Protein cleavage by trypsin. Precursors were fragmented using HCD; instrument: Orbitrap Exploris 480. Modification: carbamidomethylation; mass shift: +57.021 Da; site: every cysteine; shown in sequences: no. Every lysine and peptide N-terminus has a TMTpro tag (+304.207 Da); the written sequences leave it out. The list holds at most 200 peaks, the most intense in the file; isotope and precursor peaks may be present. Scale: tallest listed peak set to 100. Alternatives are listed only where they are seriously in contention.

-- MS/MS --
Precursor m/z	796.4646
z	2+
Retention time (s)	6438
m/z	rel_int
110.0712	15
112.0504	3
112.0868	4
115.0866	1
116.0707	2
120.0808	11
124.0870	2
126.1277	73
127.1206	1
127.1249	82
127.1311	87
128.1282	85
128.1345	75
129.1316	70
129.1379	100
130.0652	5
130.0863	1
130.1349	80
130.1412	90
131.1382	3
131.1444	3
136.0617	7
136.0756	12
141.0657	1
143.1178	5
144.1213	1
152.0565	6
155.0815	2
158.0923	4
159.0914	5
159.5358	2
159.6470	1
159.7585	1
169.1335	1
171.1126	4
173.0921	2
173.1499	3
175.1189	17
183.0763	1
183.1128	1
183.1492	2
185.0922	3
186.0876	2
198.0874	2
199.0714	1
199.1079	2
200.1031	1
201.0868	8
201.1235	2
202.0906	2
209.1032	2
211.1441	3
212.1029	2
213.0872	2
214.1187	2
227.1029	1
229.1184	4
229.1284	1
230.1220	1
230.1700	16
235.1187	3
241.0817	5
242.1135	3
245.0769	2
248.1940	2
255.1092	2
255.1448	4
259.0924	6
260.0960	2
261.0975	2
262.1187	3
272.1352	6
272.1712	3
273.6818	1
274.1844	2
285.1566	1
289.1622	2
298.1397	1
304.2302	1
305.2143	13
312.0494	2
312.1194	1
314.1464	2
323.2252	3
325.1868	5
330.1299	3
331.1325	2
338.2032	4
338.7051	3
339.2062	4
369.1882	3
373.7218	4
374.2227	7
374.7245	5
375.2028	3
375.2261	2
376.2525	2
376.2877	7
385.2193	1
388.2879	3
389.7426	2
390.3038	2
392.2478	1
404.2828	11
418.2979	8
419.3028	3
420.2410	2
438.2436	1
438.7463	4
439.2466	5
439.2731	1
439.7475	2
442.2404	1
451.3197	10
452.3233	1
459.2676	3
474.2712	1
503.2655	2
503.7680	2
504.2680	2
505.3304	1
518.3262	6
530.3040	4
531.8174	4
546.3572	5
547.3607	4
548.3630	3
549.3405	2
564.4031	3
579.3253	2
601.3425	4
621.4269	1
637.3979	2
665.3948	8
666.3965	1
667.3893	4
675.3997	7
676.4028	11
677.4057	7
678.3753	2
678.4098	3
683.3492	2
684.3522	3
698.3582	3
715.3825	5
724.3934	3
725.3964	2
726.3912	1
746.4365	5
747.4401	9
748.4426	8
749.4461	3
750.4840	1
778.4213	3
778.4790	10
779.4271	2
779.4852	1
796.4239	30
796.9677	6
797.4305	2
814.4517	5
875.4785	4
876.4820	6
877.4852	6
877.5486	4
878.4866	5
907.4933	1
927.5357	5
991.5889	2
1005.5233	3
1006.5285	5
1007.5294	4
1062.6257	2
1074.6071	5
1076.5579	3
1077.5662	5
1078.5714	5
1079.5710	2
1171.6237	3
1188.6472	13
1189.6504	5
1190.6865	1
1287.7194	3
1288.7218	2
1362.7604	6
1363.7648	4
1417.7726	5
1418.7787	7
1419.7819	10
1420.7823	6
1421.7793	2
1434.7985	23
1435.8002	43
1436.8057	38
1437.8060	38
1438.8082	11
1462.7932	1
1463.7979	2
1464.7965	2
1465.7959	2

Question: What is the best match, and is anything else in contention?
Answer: VNFLVNAAGINR
Chance of being right: 99%
Lower-ranked matches: -

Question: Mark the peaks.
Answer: imm. R-NH3 (112.0868), imm. F (120.0808), tag reporter (126.1277), tag reporter (127.1206), tag reporter (127.1249), tag reporter (127.1311), tag reporter (128.1282), tag reporter (128.1345), tag reporter (129.1316), tag reporter (129.1379), tag reporter (130.1349), tag reporter (130.1412), tag reporter (131.1382), tag reporter (131.1444), y1-NH3 (158.0923), y1 (175.1189), internal-AAG (200.1031), y2-NH3 (272.1352), internal-VNA (285.1566), y2 (289.1622), whole tag (305.2143), internal-NAAG (314.1464), internal-NFL (375.2028), a1 (376.2877), y3-NH3 (385.2193), b1 (404.2828), y4-NH3 (442.2404), y4 (459.2676), internal-NFLV (474.2712), b2 (518.3262), y5 (530.3040), y6 (601.3425), a3 (637.3979), b3 (665.3948), b3 iso1 (666.3965), y7-NH3 (698.3582), y7 (715.3825), a4 (750.4840), b4 (778.4790), b4 iso1 (779.4852), y8 (814.4517), b5 (877.5486), y9 (927.5357), b6 (991.5889), b7 (1062.6257), y10 (1074.6071), y11-NH3 (1171.6237), y11 (1188.6472), y11 iso1 (1189.6504), b9 (1190.6865)